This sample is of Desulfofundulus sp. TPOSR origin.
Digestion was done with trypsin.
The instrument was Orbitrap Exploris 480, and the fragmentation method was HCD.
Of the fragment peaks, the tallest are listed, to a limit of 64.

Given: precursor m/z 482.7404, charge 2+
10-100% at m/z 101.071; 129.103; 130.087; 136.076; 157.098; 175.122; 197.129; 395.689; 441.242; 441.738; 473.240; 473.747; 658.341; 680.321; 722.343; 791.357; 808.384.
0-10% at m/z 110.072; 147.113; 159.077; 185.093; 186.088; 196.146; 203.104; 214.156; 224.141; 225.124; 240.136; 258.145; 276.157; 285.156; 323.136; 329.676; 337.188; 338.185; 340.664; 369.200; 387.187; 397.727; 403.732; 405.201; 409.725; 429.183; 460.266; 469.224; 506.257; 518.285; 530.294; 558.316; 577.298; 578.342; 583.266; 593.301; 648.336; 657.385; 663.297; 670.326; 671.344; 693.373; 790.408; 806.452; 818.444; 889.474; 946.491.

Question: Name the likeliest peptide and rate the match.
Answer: GVQPNMYR, 0.99

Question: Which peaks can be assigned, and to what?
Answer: Imm-Q 101.071, a2 129.103, Imm-Y 136.076, b2 157.098, y1 175.122, b3 285.156, y2 338.185, y5^2 340.664, y3 469.224, y4 583.266, y5-17 663.297, y5 680.321, y6-17 791.357, y6 808.384
Another precursor seems to contribute: SAIDAGFKR/2 at m/z 482.77, with b2 159.077, b4 387.187, y5 578.342, y6 693.373, b8 790.408, y7 806.452